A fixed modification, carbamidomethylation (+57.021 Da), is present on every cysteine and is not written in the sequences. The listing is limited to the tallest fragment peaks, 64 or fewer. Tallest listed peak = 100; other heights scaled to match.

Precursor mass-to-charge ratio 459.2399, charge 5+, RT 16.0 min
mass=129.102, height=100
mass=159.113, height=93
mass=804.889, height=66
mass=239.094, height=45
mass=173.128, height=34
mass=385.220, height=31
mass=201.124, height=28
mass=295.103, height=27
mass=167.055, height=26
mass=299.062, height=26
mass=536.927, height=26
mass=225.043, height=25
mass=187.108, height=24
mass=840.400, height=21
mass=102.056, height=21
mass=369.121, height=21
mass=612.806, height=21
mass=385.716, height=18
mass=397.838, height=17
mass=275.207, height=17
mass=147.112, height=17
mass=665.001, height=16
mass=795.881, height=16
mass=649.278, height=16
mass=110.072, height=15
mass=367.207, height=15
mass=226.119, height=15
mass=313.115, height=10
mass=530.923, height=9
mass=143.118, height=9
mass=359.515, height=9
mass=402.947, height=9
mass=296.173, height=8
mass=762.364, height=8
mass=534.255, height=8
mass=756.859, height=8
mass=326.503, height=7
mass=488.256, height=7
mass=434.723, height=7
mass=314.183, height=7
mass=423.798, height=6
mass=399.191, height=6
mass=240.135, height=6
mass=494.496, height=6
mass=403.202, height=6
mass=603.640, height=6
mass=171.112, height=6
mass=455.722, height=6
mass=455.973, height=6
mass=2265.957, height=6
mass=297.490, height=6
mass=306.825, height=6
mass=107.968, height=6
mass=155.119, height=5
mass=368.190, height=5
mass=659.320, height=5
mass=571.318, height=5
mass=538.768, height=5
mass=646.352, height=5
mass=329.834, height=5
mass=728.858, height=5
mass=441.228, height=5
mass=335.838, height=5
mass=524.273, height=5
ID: LSVANKAPGTEGQQHQANGEKK
Probability correct: 0.90
PTMs: none
Formula: C95H158N32O34
Monoisotopic mass: 2291.1618 Da
Backbone bonds with an ion: 8 of 21
From protein: Protein lifeguard 2 (Faim2, Q8K097)
Location: 6-27
Organism: Mus musculus
Precursor neutral mass: 2291.163 Da
Marked peaks: 129.102 -> y1-H2O | 804.889 -> y15++ | 173.128 -> a2 | 385.220 -> ANKA internal | 201.124 -> b2 | 536.927 -> y15+++ | 840.400 -> y16++ | 102.056 -> imm(E) | 612.806 -> y11++ | 275.207 -> y2 | 147.112 -> y1 | 665.001 -> y19+++ | 795.881 -> y15-H2O++ | 110.072 -> imm(H) | 226.119 -> APG internal | 314.183 -> ANK internal | 646.352 -> y6

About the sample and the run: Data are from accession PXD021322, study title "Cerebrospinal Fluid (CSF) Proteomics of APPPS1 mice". The sample was obtained from Mus musculus. Conditions of this sample: material: cerebrospinal fluid; time: adult. The digesting enzyme was trypsin. Spectra were recorded on Q Exactive using HCD fragmentation.